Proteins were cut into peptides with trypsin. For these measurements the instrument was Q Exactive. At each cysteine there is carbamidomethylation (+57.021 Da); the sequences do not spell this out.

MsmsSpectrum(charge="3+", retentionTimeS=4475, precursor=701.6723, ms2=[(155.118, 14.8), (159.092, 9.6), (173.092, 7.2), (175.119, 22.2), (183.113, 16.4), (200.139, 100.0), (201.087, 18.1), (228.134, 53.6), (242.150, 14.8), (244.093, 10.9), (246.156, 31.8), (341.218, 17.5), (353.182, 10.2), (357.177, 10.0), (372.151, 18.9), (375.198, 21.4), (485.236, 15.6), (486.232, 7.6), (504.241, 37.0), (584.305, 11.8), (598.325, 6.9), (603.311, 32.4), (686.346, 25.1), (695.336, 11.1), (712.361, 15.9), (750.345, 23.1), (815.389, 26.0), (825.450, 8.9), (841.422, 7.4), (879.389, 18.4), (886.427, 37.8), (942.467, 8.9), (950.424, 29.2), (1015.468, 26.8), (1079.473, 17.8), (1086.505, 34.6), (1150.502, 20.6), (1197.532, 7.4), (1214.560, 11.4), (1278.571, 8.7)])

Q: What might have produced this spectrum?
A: NILNEQLQAEAEM(+15.99)VEEAR
Confidence in the match: confident, 99%

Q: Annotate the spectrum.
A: 173.092 (int AE-CO) | 175.119 (y1+) | 200.139 (a2+) | 201.087 (int AE) | 228.134 (b2+) | 242.150 (int QL) | 244.093 (int NE) | 246.156 (y2+) | 341.218 (b3+) | 357.177 (int LNE) | 372.151 (int NEQ) | 375.198 (y3+) | 485.236 (int LNEQ) | 486.232 (y4-H2O+) | 504.241 (y4+) | 584.305 (b5+) | 603.311 (y5+) | 686.346 (y6-CH4SO+) | 695.336 (b6-NH3+) | 712.361 (b6+) | 750.345 (y6+) | 815.389 (y7-CH4SO+) | 825.450 (b7+) | 879.389 (y7+) | 886.427 (y8-CH4SO+) | 950.424 (y8+) | 1015.468 (y9-CH4SO+) | 1079.473 (y9+) | 1086.505 (y10-CH4SO+) | 1150.502 (y10+) | 1214.560 (y11-CH4SO+) | 1278.571 (y11+)

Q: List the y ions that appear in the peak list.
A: y1, y2, y3, y4, y5, y6, y7, y8, y9, y10 and y11.